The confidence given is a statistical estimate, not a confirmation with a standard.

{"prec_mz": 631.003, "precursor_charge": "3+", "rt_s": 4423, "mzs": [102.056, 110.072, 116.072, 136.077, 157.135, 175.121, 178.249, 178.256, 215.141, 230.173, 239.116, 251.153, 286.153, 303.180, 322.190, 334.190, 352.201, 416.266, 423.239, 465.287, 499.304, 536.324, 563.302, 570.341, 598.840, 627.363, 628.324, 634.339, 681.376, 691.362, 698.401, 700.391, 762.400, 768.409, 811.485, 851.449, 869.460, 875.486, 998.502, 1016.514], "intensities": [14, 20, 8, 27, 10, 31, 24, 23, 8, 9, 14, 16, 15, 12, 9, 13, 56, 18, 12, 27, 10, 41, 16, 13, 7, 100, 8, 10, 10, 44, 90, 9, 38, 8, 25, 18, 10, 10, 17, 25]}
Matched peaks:
175.121 y1
303.180 y2
416.266 y3
563.302 y4
634.339 y5
691.362 y6
762.400 y7
875.486 y8
215.141 b2
352.201 b3
465.287 b4
536.324 b5
1016.514 b9
286.153 y2-NH3
499.304 y4-CH4SO
570.341 y5-CH4SO
627.363 y6-CH4SO
698.401 y7-CH4SO
811.485 y8-CH4SO
334.190 b3-H2O
681.376 b6-H2O
768.409 b7-H2O
869.460 b8-H2O
998.502 b9-H2O
239.116 int(TH)
251.153 int(HL)
322.190 int(HLA)
423.239 int(THLA)
102.056 immonium E
110.072 immonium H
136.077 immonium Y
Best candidate: LTHLAYSTEIAGAM(+15.99)LQR
Probability correct: 0.99
PTMs: oxidation on M14 | Share of listed intensity explained: 87% | Protein: Band 7 protein (Dhaf_0786, B8FWW4) | Observed mass: 1889.987 Da

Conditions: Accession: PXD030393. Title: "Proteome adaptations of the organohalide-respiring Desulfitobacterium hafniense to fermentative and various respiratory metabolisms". The sample derives from Desulfitobacterium hafniense DCB-2. Sample conditions: strain: DCB-2; material: cells; extract: OFF-Gel peptide fraction; fraction: 08. Proteins were subjected to digestion with trypsin. For these measurements the instrument was Orbitrap Fusion Lumos and fragmentation was done by HCD.